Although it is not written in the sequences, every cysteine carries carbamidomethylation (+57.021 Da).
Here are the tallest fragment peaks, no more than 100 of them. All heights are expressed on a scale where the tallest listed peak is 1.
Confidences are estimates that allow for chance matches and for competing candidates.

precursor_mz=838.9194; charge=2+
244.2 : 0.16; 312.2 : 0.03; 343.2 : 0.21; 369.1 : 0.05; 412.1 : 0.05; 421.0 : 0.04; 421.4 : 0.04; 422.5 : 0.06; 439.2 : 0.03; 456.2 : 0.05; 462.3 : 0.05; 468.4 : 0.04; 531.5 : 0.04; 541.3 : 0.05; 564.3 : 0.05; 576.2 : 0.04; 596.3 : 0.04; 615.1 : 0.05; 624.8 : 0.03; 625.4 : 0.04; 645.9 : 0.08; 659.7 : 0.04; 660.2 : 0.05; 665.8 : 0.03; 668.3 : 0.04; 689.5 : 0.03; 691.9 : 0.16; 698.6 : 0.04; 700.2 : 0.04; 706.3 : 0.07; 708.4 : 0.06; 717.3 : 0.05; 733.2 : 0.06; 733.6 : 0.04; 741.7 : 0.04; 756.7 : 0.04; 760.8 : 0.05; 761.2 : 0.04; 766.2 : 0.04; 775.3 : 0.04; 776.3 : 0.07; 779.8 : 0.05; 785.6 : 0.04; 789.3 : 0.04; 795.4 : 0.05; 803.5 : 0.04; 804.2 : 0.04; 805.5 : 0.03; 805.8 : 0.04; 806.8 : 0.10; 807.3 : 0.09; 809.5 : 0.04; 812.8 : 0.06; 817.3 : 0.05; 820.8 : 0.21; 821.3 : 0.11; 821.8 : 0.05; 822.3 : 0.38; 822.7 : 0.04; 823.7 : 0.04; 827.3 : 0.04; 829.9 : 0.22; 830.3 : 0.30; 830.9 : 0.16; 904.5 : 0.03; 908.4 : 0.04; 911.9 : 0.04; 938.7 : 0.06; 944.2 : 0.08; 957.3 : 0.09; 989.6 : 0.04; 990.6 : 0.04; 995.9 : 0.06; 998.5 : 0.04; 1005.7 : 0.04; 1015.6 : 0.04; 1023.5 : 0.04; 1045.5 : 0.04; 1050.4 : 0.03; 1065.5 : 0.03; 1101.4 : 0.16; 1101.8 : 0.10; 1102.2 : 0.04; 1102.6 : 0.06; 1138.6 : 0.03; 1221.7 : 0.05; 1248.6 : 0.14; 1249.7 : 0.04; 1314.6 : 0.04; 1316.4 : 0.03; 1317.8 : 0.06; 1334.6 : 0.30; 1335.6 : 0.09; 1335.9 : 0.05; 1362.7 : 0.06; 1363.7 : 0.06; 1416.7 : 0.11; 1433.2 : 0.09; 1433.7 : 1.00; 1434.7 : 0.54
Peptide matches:
#1 VGSANFGSSHNYIVPK, 0.99
Elemental formula: C75H113N21O23; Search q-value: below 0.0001; Observed mass: 1675.824 Da
Matched peaks:
343.2,y3
456.2,y4
733.2,y6
957.3,y8
1101.4,y10
1248.6,y11
1362.7,y12
1433.7,y13
576.2,b6
807.3,b9
1334.6,b13
412.1,b5-NH3
244.2,y2 or b3
1416.7,b14-NH3 or y13-NH3
830.3,precursor-H2O++
1249.7,y11 iso1
1335.6,b13 iso1
1363.7,y12 iso1
1434.7,y13 iso1

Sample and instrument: Source organism: Prymnesium parvum. The sample: strain: 12B1; material: lyophilized cell pellet; extract: tryptic peptides (urea/SDS lysate). Digested with trypsin. For these measurements the instrument was Orbitrap Fusion and fragmentation was done by CID. Expect fragment mass errors of up to 0.5 m/z.